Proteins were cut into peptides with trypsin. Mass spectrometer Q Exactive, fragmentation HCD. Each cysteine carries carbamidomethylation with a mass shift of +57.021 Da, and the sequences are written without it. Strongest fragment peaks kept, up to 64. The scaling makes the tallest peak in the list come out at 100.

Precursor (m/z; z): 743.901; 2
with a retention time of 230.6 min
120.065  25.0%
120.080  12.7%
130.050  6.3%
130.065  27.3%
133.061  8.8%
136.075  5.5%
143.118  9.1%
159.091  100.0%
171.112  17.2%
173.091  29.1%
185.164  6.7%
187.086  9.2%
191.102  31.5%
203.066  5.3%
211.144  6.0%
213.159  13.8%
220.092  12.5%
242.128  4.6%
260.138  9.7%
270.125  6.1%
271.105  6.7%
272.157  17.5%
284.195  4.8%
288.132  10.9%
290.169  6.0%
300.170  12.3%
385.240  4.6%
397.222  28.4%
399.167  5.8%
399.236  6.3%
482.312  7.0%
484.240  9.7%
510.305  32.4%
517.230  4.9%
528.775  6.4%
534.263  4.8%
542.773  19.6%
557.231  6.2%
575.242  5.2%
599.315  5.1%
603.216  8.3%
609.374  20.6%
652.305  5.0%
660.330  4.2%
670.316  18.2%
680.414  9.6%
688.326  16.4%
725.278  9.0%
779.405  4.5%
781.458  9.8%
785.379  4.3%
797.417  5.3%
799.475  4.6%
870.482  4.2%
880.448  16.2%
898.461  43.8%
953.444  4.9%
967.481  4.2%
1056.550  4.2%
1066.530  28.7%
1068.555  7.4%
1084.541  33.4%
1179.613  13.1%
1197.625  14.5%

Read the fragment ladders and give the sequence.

The precursor ion at m/z 743.901 carries charge 2+, so its neutral mass is 1485.787 Da.

From a start of water plus a proton (19.018), the y ions read from the C-terminal end:
y1 120.065: +101.047 = T
y2 191.102: +71.037 = A
y3 290.169: +99.067 = V
Last y ion to whole peptide (MH+): 1196.63 = an unassigned stretch

b series, N-terminal residue first, counted from a proton (1.007):
b2 288.132: +287.125 = a gap (could be M + R, or T + W, in either order)
b ion 575.242: +287.110 = a gap (could be T + W, in either order)
b ion 688.326: +113.084 = L/I
b ion 785.379: +97.053 = P
b ion 898.461: +113.082 = L/I
b ion 1084.541: +186.080 = W
b ion 1197.625: +113.084 = L/I
The last b ion falls 271.16 short of MH+ minus water, which corresponds to an unassigned stretch

These singly charged ions give only part of the sequence: (287.125 Da)(287.110 Da)LPLWLVAT. Read L as L or I.

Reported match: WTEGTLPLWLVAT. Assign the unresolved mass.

287.125: WT, 287.127 by calculation
287.110: EGT, 287.112 by calculation
The peptide's calculated mass is 1485.787 Da.

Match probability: 0.99
Explained peaks: 120.065 (y1) | 191.102 (y2) | 290.169 (y3) | 288.132 (b2) | 575.242 (b5) | 688.326 (b6) | 785.379 (b7) | 898.461 (b8) | 1084.541 (b9) | 1197.625 (b10) | 173.091 (y2-H2O) | 272.157 (y3-H2O) | 385.240 (y4-H2O) | 781.458 (y7-H2O) | 270.125 (b2-H2O) | 399.167 (b3-H2O) | 557.231 (b5-H2O) | 670.316 (b6-H2O) | 880.448 (b8-H2O) | 1066.530 (b9-H2O) | 1179.613 (b10-H2O) | 260.138 (a2) | 660.330 (a6) | 1056.550 (a9) | 143.118 (internal VA-CO) | 171.112 (internal VA) | 185.164 (internal LV-CO) | 211.144 (internal LP) | 213.159 (internal LV) | 284.195 (internal LVA) | 300.170 (internal LW) | 397.222 (internal PLW) | 399.236 (internal WLV) | 510.305 (internal LPLW) | 609.374 (internal PLWLV) | 680.414 (internal PLWLVA) | 159.091 (imm(W))